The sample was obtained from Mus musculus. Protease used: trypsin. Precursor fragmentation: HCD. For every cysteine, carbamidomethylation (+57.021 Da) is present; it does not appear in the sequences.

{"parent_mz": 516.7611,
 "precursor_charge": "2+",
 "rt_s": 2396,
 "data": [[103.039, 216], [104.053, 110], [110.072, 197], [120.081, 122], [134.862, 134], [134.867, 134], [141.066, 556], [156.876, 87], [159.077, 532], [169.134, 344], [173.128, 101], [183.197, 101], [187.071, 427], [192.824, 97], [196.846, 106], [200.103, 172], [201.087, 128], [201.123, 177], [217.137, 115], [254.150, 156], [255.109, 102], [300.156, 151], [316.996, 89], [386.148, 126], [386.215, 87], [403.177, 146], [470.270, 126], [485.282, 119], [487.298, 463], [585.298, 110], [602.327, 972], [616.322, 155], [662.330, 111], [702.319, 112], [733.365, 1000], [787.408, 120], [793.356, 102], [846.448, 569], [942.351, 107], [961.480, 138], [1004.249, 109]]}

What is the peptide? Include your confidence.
{"ADLMDRLQA": "very strong"}

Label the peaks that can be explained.
y4+ = 487.298 | y5+ = 602.327 | y6+ = 733.365 | y7+ = 846.448 | y8+ = 961.480 | b2+ = 187.071 | b3+ = 300.156 | b6+ = 702.319 | y2-H2O+ = 200.103 | y2-NH3+ = 201.087 | y4-NH3+ = 470.270 | y5-NH3+ = 585.298 | a2+ = 159.077 | MDR internal = 403.177 | immonium M = 104.053